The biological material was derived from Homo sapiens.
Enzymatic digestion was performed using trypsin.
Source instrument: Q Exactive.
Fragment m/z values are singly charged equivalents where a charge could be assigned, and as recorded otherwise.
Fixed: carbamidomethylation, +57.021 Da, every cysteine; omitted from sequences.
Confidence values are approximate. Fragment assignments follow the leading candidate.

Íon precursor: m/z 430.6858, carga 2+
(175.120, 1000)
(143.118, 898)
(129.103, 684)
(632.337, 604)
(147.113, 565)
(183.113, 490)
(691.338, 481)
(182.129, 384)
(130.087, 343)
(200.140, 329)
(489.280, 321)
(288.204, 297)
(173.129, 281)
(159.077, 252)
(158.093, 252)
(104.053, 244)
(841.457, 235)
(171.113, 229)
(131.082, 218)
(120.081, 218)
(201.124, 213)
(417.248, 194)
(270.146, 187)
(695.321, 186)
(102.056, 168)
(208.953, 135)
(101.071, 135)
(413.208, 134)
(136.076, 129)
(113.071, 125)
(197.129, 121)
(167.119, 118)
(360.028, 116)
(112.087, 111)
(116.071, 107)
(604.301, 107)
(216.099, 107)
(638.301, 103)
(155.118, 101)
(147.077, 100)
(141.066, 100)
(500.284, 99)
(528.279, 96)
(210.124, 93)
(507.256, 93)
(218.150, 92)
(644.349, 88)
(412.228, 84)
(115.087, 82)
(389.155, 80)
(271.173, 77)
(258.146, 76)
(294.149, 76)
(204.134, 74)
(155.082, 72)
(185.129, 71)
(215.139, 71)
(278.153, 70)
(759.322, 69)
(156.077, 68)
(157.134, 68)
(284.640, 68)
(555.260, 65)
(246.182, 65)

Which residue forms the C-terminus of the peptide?
It is lysine (K).

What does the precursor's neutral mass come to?
Neutral mass = 2 × (m/z − 1.00728) = 859.357 Da.

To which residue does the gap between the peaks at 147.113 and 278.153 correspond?
Observed difference: 131.040. Matching residue: methionine (M). Residue mass: 131.040.

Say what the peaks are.
147.113 (y1) | 278.153 (y2) | 555.260 (y4) | 759.322 (y6) | 159.077 (b2) | 129.103 (y1-H2O) | 130.087 (y1-NH3) | 638.301 (y5-CH4SO) | 695.321 (y6-CH4SO) | 141.066 (b2-H2O) | 131.082 (a2) | 104.053 (immonium M) | 136.076 (immonium Y)

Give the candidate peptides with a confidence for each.
TGM[Oxidation]NYMK
Conf.: 0.95

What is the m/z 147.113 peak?
You are looking at y1 at m/z 147.113, which corresponds to the last residue (K), charge 1+.

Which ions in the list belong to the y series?
y1, y2, y4 and y6.

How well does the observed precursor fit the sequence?
m/z (calc) = 430.6857; error = +0.3 ppm.

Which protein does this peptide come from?
Cohesin subunit SA-1 (STAG1, Q8WVM7), residues 1171 to 1177.